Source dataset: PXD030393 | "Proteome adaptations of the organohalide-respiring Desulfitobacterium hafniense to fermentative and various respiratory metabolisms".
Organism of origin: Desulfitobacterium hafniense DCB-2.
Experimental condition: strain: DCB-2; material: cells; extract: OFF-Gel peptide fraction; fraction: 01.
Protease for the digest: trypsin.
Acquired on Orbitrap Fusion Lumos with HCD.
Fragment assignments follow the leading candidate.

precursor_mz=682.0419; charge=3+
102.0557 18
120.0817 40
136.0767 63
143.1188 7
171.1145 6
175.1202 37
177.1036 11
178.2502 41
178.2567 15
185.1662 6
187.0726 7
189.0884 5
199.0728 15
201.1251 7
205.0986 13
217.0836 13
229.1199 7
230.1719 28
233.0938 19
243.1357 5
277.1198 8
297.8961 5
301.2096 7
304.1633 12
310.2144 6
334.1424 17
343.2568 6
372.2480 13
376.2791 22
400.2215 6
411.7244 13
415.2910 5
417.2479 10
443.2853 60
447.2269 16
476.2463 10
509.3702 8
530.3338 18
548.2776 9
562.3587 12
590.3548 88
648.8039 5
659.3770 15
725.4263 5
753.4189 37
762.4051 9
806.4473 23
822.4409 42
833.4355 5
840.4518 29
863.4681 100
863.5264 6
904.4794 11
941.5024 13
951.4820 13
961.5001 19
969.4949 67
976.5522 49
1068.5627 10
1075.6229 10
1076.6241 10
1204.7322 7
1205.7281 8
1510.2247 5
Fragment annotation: y7 at 863.4681, b4 at 590.3548, b7 at 969.4949, Y immonium at 136.0767, b3 at 443.2853, y8 at 976.5522, b6-18 at 822.4409, F immonium at 120.0817, y1 at 175.1202, b5 at 753.4189, b6 at 840.4518, cleaved tag at 230.1719, y6 at 806.4473, E immonium at 102.0557, y4 at 530.3338, int. GFE at 334.1424, int. LGFE at 447.2269, y5 at 659.3770, int. SE-18 at 199.0728, b2 at 372.2480, int. SE at 217.0836, int. GF at 205.0986, a7 at 941.5024, b7-18 at 951.4820, a4 at 562.3587, y2 at 304.1633, int. GF-28 at 177.1036, y3 at 417.2479, y9 iso1 at 1076.6241, b8 at 1068.5627, y9 at 1075.6229, int. FE at 277.1198, int. LG-28 at 143.1188, int. EV-28 at 201.1251, b1 at 301.2096, int. EV at 229.1199, y3-17 at 400.2215, int. LG at 171.1145, a5 at 725.4263, int. SE-28 at 189.0884, a3 at 415.2910, int. EL at 243.1357
Peptide: [+229.1629]-AAAFYSEVLGFELIER
Certainty: 99%
Modified residues: a TMT 6/10/11-plex tag on the N-terminus
Calculated monoisotopic mass: 2043.0880 Da
Precursor error: +7.8 ppm
Matched intensity: 80%
Backbone bonds with an ion: 15 of 15
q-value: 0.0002
Organism: Desulfitobacterium hafniense
Measured neutral mass: 2043.104 Da
Residues whose order the peaks leave open: none